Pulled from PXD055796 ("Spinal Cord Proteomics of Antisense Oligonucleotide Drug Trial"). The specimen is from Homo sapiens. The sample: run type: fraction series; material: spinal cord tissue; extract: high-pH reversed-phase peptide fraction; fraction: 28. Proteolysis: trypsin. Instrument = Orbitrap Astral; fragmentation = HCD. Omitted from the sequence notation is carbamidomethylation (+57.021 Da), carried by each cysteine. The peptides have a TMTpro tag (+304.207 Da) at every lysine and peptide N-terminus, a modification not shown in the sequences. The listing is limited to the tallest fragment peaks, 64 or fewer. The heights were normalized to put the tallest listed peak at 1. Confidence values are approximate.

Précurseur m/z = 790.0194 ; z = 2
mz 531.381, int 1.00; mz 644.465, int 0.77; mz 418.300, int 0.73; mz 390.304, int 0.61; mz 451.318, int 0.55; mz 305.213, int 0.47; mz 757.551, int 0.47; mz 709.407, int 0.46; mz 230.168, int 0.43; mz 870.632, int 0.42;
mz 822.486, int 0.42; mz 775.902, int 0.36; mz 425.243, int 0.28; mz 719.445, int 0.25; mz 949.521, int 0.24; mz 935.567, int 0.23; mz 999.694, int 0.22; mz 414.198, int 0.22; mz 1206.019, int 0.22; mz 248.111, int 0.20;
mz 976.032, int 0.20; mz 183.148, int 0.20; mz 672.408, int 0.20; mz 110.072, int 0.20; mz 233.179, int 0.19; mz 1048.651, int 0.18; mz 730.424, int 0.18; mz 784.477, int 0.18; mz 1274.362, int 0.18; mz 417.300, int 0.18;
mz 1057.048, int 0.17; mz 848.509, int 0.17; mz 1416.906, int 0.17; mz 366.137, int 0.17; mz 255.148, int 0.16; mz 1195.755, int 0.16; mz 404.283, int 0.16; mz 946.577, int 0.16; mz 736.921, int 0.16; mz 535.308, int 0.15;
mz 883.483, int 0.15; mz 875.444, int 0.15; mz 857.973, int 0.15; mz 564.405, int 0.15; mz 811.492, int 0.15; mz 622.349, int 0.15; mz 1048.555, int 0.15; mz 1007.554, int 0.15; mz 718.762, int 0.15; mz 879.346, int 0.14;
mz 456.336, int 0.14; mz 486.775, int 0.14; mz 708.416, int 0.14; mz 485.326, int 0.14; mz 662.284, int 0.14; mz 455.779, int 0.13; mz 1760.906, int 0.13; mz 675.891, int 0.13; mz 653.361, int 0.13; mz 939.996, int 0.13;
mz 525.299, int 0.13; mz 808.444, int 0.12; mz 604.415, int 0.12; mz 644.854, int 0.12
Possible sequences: {"ILLLLEEK": "99%"}
Mods: only the fixed ones
Formula: C62[13C]14H133N11[15N]4O19
Precursor error: -0.7 ppm
Explained intensity: 42%
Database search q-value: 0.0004
Organism: Homo sapiens
Precursor neutral mass: 1578.024 Da
Ions assigned: y1 (451.318), y3 (709.407), y4 (822.486), y5 (935.567), y6 (1048.651), b1 (418.300), b2 (531.381), b3 (644.465), b4 (757.551), b5 (870.632), b6 (999.694), a1 (390.304), tag ion (305.213)